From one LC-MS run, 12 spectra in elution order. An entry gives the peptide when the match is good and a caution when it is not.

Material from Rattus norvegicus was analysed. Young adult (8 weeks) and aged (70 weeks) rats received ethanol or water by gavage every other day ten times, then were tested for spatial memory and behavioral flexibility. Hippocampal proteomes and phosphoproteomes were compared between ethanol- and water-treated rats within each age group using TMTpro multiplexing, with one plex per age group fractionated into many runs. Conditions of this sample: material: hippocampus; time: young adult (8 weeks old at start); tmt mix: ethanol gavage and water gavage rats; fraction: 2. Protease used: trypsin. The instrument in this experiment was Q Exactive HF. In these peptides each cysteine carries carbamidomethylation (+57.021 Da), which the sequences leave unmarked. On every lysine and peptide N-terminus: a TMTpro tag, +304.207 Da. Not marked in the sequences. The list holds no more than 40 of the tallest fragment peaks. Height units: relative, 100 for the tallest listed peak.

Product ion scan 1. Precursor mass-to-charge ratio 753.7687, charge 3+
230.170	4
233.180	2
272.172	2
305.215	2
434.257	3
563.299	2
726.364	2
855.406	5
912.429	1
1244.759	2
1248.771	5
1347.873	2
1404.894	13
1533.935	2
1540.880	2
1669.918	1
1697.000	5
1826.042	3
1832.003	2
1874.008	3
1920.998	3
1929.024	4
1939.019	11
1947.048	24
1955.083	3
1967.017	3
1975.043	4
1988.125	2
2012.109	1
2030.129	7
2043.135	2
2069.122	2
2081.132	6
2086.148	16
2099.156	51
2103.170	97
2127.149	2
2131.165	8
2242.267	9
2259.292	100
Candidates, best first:
1) EEYEGPNKKPR - 0.90
Ions assigned: 272.172 y2 +PR | 1347.873 y6 | 1404.894 y7 +G | 1533.935 y8 +E | 1697.000 y9 +Y | 1826.042 y10 +E | 434.257 b1 +E | 563.299 b2 +E | 726.364 b3 +Y | 855.406 b4 +E | 912.429 b5 +G | 1988.125 b9 | 2259.292 precursor | 305.215 whole tag

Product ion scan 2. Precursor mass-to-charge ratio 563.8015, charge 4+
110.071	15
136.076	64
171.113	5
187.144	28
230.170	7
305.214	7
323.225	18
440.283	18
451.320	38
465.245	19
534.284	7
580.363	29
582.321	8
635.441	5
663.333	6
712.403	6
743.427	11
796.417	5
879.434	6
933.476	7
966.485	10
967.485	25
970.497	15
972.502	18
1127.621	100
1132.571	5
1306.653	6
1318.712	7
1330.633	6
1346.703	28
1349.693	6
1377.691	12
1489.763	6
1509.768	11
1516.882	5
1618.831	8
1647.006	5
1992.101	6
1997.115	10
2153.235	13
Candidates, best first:
1) TIQAHDVGGYYYEK - 0.90
Ions assigned: 451.320 y1 +K | 580.363 y2 +E | 743.427 y3 +Y | 1346.703 b10 | 1509.768 b11 +Y | 1318.712 a10 | 110.071 immonium H | 136.076 immonium Y | 305.214 whole tag

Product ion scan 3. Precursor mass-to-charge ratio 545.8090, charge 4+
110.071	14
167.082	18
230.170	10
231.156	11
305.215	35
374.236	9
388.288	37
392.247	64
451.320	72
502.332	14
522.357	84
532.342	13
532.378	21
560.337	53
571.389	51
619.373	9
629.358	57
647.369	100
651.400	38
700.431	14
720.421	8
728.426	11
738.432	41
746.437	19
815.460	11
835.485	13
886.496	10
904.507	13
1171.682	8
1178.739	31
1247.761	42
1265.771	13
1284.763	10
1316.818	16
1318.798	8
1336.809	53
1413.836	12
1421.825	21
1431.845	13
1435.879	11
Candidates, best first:
1) SPASVKS[+79.9663]PSEAK - 0.99
Ions assigned: 451.320 y1 +K | 522.357 y2 +A | 651.400 y3 +E | 738.432 y4 +S | 835.485 y5 +P | 392.247 b1 +S | 560.337 b3 +PA | 647.369 b4 +S | 746.437 b5 +V | 1178.739 b6 +K | 720.421 y4-H2O | 904.507 y6-H3PO4 | 1336.809 y7-H3PO4 | 1435.879 y8-H3PO4 | 629.358 b4-H2O | 728.426 b5-H2O | 1247.761 b7-H3PO4 | 1431.845 b9-H3PO4 | 532.342 a3 | 619.373 a4 | 532.378 int(VK) | 305.215 whole tag

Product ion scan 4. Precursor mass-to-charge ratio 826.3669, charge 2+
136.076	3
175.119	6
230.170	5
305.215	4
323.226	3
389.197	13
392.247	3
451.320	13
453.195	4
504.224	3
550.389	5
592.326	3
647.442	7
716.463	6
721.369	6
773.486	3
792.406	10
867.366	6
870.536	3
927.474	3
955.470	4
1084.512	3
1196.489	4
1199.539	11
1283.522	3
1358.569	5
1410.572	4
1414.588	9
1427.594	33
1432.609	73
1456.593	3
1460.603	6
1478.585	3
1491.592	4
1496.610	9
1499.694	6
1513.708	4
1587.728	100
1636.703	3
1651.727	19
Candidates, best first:
1) SAEEAYEDM[+15.9949]MR - 0.50
2) SAEEAYEDMM[+15.9949]R - 0.40
Localization is not certain.
Ions assigned (top candidate): 175.119 y1 +R | 453.195 y3 +M[+15.9949]M | 392.247 b1 +S | 592.326 b3 +AE | 721.369 b4 +E | 792.406 b5 +A | 955.470 b6 +Y | 1084.512 b7 +E | 1199.539 b8 +D | 389.197 y3-CH4SO | 504.224 y4-CH4SO | 867.366 y7-CH4SO | 1196.489 y10-CH4SO | 927.474 a6 | 1651.727 precursor | 136.076 immonium Y | 305.215 whole tag

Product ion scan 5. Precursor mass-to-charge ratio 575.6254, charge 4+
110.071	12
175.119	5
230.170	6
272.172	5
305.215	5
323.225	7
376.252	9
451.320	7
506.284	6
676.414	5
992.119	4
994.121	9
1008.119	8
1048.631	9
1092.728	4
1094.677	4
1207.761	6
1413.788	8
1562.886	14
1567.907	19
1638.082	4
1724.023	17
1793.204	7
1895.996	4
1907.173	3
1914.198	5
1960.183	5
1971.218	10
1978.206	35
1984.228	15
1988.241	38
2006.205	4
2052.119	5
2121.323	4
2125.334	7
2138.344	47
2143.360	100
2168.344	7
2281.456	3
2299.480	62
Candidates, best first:
1) KLLELGVKPHPR - 0.90
Ions assigned: 175.119 y1 +R | 272.172 y2 +P | 506.284 y4 +PH | 1094.677 y7 +GVK | 1207.761 y8 +L | 1092.728 b4 | 2299.480 precursor | 110.071 immonium H | 305.215 whole tag

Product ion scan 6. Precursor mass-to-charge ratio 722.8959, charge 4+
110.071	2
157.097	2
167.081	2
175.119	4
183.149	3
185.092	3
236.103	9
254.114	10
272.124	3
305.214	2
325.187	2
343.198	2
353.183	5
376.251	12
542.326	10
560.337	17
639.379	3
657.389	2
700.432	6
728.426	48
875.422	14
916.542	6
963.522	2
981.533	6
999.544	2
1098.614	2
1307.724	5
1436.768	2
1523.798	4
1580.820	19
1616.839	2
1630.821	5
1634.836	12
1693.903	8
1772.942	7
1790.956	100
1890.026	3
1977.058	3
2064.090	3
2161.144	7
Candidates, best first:
1) APSPAPSSVPLGSEKPSSVSQDR - 0.99
Ions assigned: 175.119 y1 +R | 875.422 y8 | 1307.724 y9 +K | 1436.768 y10 +E | 1523.798 y11 +S | 1580.820 y12 +G | 1693.903 y13 +L | 1790.956 y14 +P | 1890.026 y15 +V | 1977.058 y16 +S | 2064.090 y17 +S | 2161.144 y18 +P | 376.251 b1 +A | 560.337 b3 +PS | 657.389 b4 +P | 728.426 b5 +A | 999.544 b8 +PSS | 1098.614 b9 +V | 1772.942 y14-H2O | 542.326 b3-H2O | 639.379 b4-H2O | 981.533 b8-H2O | 700.432 a5 | 963.522 precursor 3+ | 157.097 int(PS-CO) | 167.081 int(PS-H2O) | 185.092 int(PS) | 254.114 int(PSS-H2O) | 272.124 int(PSS) | 353.183 int(PSPA) | 916.542 int(PLGSEK) | 305.214 whole tag

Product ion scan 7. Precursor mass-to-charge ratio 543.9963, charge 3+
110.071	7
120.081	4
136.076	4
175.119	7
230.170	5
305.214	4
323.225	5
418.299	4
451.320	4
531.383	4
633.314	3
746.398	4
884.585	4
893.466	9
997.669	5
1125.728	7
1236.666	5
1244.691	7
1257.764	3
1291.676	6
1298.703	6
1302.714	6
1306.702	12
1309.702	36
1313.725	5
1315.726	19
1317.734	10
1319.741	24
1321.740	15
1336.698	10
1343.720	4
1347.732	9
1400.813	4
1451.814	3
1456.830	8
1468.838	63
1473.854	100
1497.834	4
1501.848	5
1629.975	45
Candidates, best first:
1) KFLQCLGR - 0.90
Ions assigned: 175.119 y1 +R | 633.314 y5 | 746.398 y6 +L | 893.466 y7 +F | 884.585 b2 +KF | 997.669 b3 +L | 1125.728 b4 +Q | 1629.975 precursor | 120.081 immonium F | 305.214 whole tag

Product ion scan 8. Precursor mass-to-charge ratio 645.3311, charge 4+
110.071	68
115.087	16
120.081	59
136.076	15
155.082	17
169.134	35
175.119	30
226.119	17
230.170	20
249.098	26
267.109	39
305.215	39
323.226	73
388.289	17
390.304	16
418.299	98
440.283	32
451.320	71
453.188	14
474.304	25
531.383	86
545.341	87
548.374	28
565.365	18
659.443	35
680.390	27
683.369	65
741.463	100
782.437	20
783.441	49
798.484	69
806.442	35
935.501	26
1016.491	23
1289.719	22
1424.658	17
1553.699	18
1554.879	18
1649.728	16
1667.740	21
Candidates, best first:
1) EHWNYFGADENLGPVAVSIR - 0.90
Ions assigned: 175.119 y1 +R | 474.304 y4 +VSI | 545.341 y5 +A | 741.463 y7 +PV | 798.484 y8 +G | 1424.658 b9 | 1553.699 b10 +E | 1667.740 b11 +N | 1016.491 b5-H2O | 1649.728 b11-H2O | 110.071 immonium H | 120.081 immonium F | 136.076 immonium Y | 305.215 whole tag

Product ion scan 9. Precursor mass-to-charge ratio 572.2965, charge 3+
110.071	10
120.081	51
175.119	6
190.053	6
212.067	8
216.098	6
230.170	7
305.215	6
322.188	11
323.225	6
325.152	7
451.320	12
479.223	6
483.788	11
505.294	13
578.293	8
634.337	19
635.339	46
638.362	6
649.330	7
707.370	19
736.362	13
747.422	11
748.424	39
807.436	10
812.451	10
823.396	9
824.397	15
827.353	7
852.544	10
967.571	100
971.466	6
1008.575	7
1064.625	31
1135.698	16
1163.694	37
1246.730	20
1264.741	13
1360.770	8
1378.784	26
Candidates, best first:
1) AEELFSSAVCAAR - 0.90
Ions assigned: 175.119 y1 +R | 505.294 b2 +AE | 634.337 b3 +E | 747.422 b4 +L | 120.081 immonium F | 305.215 whole tag

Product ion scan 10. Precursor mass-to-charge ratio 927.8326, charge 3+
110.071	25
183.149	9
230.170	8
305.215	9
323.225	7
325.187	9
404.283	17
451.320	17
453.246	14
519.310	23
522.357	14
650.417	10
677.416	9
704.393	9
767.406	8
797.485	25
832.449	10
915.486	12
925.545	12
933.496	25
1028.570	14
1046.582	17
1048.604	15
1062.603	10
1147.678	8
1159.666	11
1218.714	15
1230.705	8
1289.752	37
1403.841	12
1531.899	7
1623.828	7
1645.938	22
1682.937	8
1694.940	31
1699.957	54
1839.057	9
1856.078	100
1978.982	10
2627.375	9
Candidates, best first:
1) VDGQQTIIACIESHQFQAK - 0.99
Ions assigned: 451.320 y1 +K | 522.357 y2 +A | 650.417 y3 +Q | 797.485 y4 +F | 925.545 y5 +Q | 1062.603 y6 +H | 404.283 b1 +V | 519.310 b2 +D | 704.393 b4 +GQ | 832.449 b5 +Q | 933.496 b6 +T | 1046.582 b7 +I | 1159.666 b8 +I | 1230.705 b9 +A | 915.486 b6-H2O | 1028.570 b7-H2O | 110.071 immonium H | 305.215 whole tag

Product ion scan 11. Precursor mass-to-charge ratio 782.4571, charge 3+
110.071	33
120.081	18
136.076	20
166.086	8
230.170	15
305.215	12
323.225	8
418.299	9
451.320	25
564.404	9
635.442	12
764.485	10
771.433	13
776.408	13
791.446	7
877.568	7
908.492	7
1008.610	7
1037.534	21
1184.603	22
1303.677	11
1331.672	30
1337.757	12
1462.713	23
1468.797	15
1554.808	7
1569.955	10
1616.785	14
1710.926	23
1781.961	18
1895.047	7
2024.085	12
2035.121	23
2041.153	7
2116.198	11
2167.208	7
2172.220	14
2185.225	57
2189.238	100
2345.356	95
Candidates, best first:
1) LENDKEMLEALK - 0.99
Ions assigned: 451.320 y1 +K | 564.404 y2 +L | 635.442 y3 +A | 764.485 y4 +E | 877.568 y5 +L | 1008.610 y6 +M | 1569.955 y8 +KE | 418.299 b1 +L | 776.408 b4 +END | 1337.757 b6 +KE | 1468.797 b7 +M | 791.446 b8 2+ +L | 1710.926 b9 +E | 1781.961 b10 +A | 1895.047 b11 +L | 2345.356 precursor | 305.215 whole tag

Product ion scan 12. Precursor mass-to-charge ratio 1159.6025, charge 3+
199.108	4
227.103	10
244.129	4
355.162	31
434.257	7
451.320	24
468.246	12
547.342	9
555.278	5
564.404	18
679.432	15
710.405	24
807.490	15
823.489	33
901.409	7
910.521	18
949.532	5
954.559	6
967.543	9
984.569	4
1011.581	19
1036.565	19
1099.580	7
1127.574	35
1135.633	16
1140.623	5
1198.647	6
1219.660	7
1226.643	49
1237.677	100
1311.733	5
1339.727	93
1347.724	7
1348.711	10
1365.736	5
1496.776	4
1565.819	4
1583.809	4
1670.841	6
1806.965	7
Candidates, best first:
1) ELYLSGCVLPEQLSSMQPEGFQDLK - 0.99
Ions assigned: 451.320 y1 +K | 564.404 y2 +L | 679.432 y3 +D | 807.490 y4 +Q | 954.559 y5 +F | 1011.581 y6 +G | 1140.623 y7 +E | 1237.677 y8 +P | 1365.736 y9 +Q | 1496.776 y10 +M | 1583.809 y11 +S | 1670.841 y12 +S | 434.257 b1 +E | 547.342 b2 +L | 710.405 b3 +Y | 823.489 b4 +L | 910.521 b5 +S | 967.543 b6 +G | 1127.574 b7 +C | 1226.643 b8 +V | 1339.727 b9 +L | 1565.819 b11 +PE | 1806.965 b13 +QL | 1219.660 y8-H2O | 1347.724 y9-H2O | 1348.711 y9-NH3 | 949.532 b6-H2O | 1099.580 a7 | 1198.647 a8 | 1311.733 a9 | 199.108 int(PE-CO) | 227.103 int(PE) | 355.162 int(PEQ) | 468.246 int(LPEQ) | 555.278 int(PEQLS)